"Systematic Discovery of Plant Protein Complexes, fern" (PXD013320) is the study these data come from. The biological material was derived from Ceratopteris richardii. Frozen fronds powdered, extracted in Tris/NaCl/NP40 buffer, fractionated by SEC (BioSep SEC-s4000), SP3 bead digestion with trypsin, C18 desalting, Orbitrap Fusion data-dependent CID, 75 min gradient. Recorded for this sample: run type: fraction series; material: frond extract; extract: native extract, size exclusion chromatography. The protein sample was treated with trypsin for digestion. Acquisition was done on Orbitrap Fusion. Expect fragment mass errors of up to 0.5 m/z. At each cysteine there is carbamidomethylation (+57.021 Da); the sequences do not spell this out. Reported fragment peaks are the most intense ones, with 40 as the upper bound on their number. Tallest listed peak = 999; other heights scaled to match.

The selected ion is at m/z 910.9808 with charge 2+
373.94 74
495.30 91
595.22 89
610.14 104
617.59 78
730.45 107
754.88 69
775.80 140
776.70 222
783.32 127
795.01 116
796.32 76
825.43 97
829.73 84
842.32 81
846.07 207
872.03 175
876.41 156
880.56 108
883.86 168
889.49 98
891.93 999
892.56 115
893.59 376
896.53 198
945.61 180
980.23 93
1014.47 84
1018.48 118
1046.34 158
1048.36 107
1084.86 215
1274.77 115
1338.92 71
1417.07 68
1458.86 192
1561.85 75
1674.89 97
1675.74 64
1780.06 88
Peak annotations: 945.61 [y9] | 876.41 [b7] | 1046.34 [b9] | 1561.85 [b14] | 1674.89 [b15] | 1018.48 [a9] | 1675.74 [b15 13C]
Interpretation: DIELYLEGLSVEEAIK (strong, 90%)
PTMs: none | Chemical formula: C82H133N17O29 | Theoretical neutral mass: 1819.9455 Da | Cleavages seen: 4 of 15 | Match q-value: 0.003 | Protein's organism: Ceratopteris richardii | Precursor neutral mass: 1819.947 Da